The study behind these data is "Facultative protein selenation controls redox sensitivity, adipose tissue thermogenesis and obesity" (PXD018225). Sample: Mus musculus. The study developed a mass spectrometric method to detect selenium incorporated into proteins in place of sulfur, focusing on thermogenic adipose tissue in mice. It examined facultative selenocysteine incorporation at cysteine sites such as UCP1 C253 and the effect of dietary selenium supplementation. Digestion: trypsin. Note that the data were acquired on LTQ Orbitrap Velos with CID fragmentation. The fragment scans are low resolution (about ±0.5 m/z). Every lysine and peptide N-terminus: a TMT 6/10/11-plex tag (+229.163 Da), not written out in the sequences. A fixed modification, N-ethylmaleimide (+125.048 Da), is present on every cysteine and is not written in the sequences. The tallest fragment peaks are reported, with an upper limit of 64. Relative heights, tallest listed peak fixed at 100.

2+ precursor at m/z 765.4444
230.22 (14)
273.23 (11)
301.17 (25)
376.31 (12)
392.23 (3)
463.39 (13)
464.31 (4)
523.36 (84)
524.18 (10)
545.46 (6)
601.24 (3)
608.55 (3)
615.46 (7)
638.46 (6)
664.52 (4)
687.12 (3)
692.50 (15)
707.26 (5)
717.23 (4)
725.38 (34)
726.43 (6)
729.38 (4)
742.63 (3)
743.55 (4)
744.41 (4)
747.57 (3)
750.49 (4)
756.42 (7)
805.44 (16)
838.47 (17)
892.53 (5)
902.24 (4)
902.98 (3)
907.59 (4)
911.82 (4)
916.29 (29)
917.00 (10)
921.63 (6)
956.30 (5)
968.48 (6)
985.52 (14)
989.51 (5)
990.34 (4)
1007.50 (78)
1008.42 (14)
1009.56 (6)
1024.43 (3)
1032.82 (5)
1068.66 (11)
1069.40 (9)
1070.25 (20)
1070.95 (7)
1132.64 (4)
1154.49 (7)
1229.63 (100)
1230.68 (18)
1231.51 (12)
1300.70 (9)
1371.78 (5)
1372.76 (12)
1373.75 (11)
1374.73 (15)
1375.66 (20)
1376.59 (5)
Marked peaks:
m/z 376.31: y1 +K
m/z 523.36: y2 +F
m/z 638.46: y3 +D
m/z 725.38: y4 +S
m/z 838.47: y5 +L
m/z 985.52: y6 +F
m/z 1132.64: y7 +F
m/z 1229.63: y8 +P
m/z 615.46: y8^2+
m/z 301.17: b1 +A
m/z 692.50: b4 +PFF
m/z 805.44: b5 +L
m/z 892.53: b6 +S
m/z 1007.50: b7 +D
m/z 1154.49: b8 +F
m/z 968.48: y6-NH3
m/z 989.51: b7-H2O
m/z 273.23: a1
m/z 756.42: precursor-H2O^2+
m/z 524.18: y2 iso1
m/z 726.43: y4 iso1
m/z 990.34: b7-H2O iso1
m/z 1008.42: b7 iso1
m/z 1230.68: y8 iso1
Sequence: APFFLSDFK
Estimated probability: 0.99
Modified residues: only the fixed ones
Molecular formula: C70[13C]8H114N12[15N]2O17
Calculated mass: 1528.8695 Da
Mass error: +3.1 ppm
Cleavages seen: 8 of 8
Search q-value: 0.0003
Organism: Mus musculus
Measured neutral mass: 1528.874 Da